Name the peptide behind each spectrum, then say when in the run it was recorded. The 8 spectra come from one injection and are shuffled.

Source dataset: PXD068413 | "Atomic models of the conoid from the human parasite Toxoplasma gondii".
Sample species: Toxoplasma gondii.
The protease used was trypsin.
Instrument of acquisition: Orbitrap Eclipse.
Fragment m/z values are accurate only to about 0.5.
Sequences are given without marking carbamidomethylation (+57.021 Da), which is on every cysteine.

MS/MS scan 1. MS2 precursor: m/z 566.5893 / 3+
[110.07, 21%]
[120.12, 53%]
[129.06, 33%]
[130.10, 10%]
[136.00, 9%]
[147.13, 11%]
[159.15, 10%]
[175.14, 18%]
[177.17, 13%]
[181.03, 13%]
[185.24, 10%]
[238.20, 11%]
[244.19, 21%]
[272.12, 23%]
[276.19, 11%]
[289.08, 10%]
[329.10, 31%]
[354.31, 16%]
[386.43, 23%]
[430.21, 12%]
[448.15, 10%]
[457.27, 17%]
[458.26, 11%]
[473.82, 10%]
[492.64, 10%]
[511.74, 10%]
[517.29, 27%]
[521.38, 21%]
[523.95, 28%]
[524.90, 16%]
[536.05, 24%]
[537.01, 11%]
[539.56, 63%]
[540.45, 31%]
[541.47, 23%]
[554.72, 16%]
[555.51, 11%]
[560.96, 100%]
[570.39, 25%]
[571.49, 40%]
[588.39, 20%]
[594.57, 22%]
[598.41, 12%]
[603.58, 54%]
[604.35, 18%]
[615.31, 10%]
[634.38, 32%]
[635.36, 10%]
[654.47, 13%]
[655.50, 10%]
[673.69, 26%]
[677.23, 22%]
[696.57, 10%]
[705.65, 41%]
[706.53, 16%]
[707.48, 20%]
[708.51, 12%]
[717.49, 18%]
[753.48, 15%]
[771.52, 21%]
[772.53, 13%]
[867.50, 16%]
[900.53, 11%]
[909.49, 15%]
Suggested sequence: QCGFASFEHLM(+15.99)QAR
ID confidence: firm, 99%
Other possibilities: -
Ions assigned:
- y1, 175.14
- y4, 521.38
- y5, 634.38
- y6, 771.52
- y6^2+, 386.43
- y7, 900.53
- y10^2+, 603.58
- y11^2+, 677.23
- y12^2+, 705.65
- b2, 289.08
- b2-NH3, 272.12
- b3-NH3, 329.10
- y6-H2O or b13-H2O^2+, 753.48
- precursor-H2O^3+, 560.96
- imm H, 110.07
- imm F, 120.12
- y5 13C, 635.36
- y6 13C, 772.53
Recorded at 48.1 min

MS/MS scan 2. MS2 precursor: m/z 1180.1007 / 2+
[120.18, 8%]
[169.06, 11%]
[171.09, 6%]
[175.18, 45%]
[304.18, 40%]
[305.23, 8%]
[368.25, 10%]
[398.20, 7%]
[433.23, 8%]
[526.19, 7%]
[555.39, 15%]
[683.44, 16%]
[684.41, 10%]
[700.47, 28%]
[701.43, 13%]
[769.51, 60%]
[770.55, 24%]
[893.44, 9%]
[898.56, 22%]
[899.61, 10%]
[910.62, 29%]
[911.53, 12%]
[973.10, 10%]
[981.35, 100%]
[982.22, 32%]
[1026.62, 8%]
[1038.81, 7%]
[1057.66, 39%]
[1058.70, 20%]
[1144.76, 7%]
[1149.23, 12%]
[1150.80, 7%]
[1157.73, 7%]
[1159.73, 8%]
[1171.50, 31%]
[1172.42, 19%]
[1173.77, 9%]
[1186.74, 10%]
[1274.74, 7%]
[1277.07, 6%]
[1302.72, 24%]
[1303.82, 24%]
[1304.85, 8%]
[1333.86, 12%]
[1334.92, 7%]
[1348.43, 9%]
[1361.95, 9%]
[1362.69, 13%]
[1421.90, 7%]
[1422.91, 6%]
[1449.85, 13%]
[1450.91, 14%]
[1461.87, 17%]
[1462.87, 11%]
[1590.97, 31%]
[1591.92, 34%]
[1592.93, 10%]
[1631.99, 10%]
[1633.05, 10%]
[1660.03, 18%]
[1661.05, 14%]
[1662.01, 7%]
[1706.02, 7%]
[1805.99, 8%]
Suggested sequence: AVLDRVDEQFEFPLPAVEER
ID confidence: firm, 99%
Other possibilities: -
Ions assigned:
- y1, 175.18
- y2, 304.18
- y3, 433.23
- y6, 700.47
- y8, 910.62
- y9, 1057.66
- y10, 1186.74
- y11, 1333.86
- y12, 1461.87
- y13, 1590.97
- y14, 1706.02
- y16^2+, 981.35
- y17^2+, 1038.81
- y19^2+, 1144.76
- b2, 171.09
- b5, 555.39
- b7, 769.51
- b8, 898.56
- b9, 1026.62
- b10, 1173.77
- b11, 1302.72
- b12, 1449.85
- b14, 1660.03
- y6-NH3, 683.44
- a11, 1274.74
- a12, 1421.90
- precursor-H2O^2+, 1171.50
- imm F, 120.18
- y6 13C, 701.43
- b7 13C, 770.55
- b8 13C, 899.61
- y8 13C, 911.53
- y9 13C, 1058.70
- b11 13C, 1303.82
- y11 13C, 1334.92
- b12 13C, 1450.91
- y12 13C, 1462.87
- y13 13C, 1591.92
- b14 13C, 1661.05
Recorded at 87.0 min

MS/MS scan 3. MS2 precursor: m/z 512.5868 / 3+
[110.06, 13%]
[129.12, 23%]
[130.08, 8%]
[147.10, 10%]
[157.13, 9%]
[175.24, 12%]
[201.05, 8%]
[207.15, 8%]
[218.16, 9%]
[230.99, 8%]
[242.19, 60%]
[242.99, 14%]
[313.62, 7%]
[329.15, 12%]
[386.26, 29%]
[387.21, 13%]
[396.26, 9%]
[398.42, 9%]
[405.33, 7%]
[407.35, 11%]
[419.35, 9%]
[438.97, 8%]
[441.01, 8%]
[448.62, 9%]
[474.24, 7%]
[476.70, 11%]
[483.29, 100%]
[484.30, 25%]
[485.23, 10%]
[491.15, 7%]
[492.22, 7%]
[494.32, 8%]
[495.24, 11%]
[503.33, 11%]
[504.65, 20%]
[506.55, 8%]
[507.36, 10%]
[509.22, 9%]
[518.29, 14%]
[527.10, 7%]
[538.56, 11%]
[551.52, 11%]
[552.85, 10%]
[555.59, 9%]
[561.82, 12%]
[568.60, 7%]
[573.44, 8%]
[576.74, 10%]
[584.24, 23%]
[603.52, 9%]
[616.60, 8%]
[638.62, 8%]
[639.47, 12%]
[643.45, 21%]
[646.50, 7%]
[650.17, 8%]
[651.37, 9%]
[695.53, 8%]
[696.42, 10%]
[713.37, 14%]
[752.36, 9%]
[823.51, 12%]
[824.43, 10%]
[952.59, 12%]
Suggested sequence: DKHEELAETPGPGR
ID confidence: firm, 99%
Other possibilities: -
Ions assigned:
- y1, 175.24
- y3, 329.15
- y4, 386.26
- y5, 483.29
- y5^2+, 242.19
- y6, 584.24
- y7, 713.37
- b5, 639.47
- b6, 752.36
- b7, 823.51
- b8, 952.59
- b8^2+, 476.70
- y1-H2O, 157.13
- b9-H2O^2+, 518.29
- imm H, 110.06
- y5 13C, 484.30
Recorded at 15.8 min

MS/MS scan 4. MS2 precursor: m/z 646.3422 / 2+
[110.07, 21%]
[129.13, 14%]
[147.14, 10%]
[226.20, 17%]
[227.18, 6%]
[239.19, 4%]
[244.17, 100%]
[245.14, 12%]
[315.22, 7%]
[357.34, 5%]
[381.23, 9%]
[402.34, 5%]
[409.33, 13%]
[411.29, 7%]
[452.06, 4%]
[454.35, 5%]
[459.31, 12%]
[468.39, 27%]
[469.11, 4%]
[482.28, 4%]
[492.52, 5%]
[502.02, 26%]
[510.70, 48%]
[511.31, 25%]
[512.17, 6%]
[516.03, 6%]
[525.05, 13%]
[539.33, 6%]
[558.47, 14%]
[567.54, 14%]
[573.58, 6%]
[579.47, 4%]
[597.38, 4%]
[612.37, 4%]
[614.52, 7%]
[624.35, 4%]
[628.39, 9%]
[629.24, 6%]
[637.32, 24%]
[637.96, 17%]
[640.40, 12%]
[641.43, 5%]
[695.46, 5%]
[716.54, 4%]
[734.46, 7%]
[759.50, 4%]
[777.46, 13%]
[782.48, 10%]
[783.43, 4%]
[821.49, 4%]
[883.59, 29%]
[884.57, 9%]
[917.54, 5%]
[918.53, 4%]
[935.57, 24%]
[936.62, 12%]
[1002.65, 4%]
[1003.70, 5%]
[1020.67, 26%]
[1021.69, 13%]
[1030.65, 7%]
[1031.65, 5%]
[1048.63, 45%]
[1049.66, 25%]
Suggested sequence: SAIHTSHSNIPK
ID confidence: firm, 99%
Other possibilities: -
Ions assigned:
- y1, 147.14
- y3, 357.34
- y5, 558.47
- y6, 695.46
- y7, 782.48
- y8, 883.59
- y9, 1020.67
- y9^2+, 510.70
- y10^2+, 567.54
- b4, 409.33
- b6, 597.38
- b7, 734.46
- b8, 821.49
- b9, 935.57
- b9^2+, 468.39
- b10, 1048.63
- b10^2+, 525.05
- y1-H2O, 129.13
- y2-H2O, 226.20
- y4-NH3, 454.35
- y9-H2O, 1002.65
- y9-NH3, 1003.70
- y9-H2O^2+, 502.02
- b5-H2O, 492.52
- b6-H2O, 579.47
- b7-H2O, 716.54
- b9-H2O, 917.54
- b10-H2O, 1030.65
- y2 or a3, 244.17
- precursor-H2O^2+, 637.32
- imm H, 110.07
- y7 13C, 783.43
- y8 13C, 884.57
- b9 13C, 936.62
- y9 13C, 1021.69
- b10 13C, 1049.66
Recorded at 13.1 min

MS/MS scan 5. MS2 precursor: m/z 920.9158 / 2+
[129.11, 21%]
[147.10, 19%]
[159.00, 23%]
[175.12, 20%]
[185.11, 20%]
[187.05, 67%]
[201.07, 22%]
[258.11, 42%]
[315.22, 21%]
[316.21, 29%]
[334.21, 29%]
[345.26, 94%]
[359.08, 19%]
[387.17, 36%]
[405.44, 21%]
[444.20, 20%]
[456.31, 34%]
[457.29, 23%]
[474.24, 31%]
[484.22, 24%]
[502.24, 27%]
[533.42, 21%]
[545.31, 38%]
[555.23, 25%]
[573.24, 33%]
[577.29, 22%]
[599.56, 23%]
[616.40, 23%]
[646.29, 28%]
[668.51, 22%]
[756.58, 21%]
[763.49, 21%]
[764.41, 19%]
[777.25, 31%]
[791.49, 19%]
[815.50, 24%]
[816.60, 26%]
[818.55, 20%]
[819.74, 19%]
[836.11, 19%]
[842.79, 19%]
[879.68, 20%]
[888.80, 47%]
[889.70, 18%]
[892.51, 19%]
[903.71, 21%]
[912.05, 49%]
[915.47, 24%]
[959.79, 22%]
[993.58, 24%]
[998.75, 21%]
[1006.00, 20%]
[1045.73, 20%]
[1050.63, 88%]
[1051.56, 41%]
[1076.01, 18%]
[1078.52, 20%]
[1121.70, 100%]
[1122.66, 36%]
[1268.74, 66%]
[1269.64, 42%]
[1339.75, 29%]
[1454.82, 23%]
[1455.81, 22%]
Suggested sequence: DAAEDAFAGTEFAAEPTK
ID confidence: firm, 99%
Other possibilities: -
Ions assigned:
- y1, 147.10
- y3, 345.26
- y4, 474.24
- y5, 545.31
- y6, 616.40
- y7, 763.49
- y8, 892.51
- y9, 993.58
- y10, 1050.63
- y11, 1121.70
- y12, 1268.74
- y13, 1339.75
- y14, 1454.82
- b2, 187.05
- b3, 258.11
- b4, 387.17
- b5, 502.24
- b6, 573.24
- b8, 791.49
- b11, 1078.52
- y1-H2O, 129.11
- y4-H2O, 456.31
- b5-H2O, 484.22
- b6-H2O, 555.23
- a2, 159.00
- a4, 359.08
- precursor-H2O^2+, 912.05
- y10 13C, 1051.56
- y11 13C, 1122.66
- y12 13C, 1269.64
- y14 13C, 1455.81
Recorded at 68.3 min

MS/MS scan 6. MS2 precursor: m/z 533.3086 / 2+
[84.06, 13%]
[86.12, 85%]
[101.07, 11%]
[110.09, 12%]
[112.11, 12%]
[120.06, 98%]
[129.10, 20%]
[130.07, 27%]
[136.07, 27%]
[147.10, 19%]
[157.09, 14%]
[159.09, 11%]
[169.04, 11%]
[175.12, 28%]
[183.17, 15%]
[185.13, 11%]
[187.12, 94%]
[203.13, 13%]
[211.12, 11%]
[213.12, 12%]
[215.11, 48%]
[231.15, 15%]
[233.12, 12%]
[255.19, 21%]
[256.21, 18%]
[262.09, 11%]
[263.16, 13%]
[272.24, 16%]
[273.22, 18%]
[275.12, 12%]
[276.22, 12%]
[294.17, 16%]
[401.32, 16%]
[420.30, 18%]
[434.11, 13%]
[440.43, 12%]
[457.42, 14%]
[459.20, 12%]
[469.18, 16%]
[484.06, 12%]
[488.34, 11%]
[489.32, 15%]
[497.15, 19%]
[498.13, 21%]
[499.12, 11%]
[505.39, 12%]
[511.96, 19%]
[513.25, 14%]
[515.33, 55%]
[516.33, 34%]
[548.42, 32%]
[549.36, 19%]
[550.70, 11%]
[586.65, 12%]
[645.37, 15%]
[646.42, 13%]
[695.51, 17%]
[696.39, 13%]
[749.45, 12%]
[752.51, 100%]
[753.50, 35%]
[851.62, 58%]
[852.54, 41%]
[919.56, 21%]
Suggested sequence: DVVGFFLLR
ID confidence: firm, 99%
Other possibilities: -
Ions assigned:
- y1, 175.12
- y3, 401.32
- y4, 548.42
- y5, 695.51
- y6, 752.51
- y7, 851.62
- b2, 215.11
- a2, 187.12
- imm L/I, 86.12
- imm F, 120.06
- y6 13C, 753.50
Recorded at 97.7 min

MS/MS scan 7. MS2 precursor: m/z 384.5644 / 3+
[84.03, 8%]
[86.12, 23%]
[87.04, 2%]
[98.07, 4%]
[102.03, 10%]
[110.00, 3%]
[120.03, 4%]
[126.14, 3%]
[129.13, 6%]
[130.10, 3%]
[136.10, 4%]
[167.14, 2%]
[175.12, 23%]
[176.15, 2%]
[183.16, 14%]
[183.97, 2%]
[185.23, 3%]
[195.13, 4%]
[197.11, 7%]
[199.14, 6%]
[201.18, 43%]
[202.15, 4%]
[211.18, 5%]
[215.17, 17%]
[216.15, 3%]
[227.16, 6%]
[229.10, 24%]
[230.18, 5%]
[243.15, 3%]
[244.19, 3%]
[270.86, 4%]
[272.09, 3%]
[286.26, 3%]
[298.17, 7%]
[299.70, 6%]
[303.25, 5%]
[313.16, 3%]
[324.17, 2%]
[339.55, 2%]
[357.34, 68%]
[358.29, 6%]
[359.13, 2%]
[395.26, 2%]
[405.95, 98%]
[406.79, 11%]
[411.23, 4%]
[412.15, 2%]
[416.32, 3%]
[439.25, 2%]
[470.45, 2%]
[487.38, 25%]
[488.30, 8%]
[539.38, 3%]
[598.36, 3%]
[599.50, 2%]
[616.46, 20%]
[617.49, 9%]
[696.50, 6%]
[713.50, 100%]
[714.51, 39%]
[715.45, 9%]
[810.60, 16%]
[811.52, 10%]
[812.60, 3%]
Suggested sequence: VELPPEAIKR
ID confidence: firm, 99%
Other possibilities: -
Ions assigned:
- y1, 175.12
- y2, 303.25
- y3, 416.32
- y4, 487.38
- y5, 616.46
- y6, 713.50
- y6^2+, 357.34
- y7, 810.60
- y7^2+, 405.95
- b2, 229.10
- b4, 439.25
- y2-NH3, 286.26
- b2-H2O, 211.18
- a2, 201.18
- imm L/I, 86.12
- y4 13C, 488.30
- y5 13C, 617.49
- y6 13C, 714.51
- y7 13C, 811.52
Recorded at 32.1 min

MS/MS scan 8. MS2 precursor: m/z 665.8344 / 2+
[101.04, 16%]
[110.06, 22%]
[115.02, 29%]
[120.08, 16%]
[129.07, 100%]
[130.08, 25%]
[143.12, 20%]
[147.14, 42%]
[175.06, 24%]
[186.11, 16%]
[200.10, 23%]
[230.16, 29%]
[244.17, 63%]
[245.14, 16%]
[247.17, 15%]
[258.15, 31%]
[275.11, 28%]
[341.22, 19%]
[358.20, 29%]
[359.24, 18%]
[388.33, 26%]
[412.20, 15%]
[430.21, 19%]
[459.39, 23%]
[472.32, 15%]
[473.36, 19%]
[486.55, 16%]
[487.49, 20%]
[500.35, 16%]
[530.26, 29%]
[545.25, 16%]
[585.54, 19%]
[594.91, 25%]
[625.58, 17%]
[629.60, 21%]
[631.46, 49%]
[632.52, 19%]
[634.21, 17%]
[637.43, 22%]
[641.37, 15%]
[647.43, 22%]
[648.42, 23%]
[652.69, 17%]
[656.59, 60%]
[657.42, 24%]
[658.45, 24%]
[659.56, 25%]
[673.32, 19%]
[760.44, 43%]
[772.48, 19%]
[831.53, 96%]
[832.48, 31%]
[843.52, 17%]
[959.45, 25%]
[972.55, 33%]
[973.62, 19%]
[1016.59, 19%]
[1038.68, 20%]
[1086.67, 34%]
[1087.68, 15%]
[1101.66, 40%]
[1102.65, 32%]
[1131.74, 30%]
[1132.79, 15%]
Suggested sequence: AAGDGQAETAALQK
ID confidence: firm, 99%
Other possibilities: -
Ions assigned:
- y1, 147.14
- y2, 275.11
- y3, 388.33
- y4, 459.39
- y5, 530.26
- y6, 631.46
- y7, 760.44
- y8, 831.53
- y9, 959.45
- y10, 1016.59
- y11, 1131.74
- y12^2+, 594.91
- b2, 143.12
- b3, 200.10
- b6, 500.35
- y1-H2O, 129.07
- a2, 115.02
- a6, 472.32
- precursor-H2O^2+, 656.59
- y6 13C, 632.52
- y8 13C, 832.48
- y11 13C, 1132.79
Recorded at 19.6 min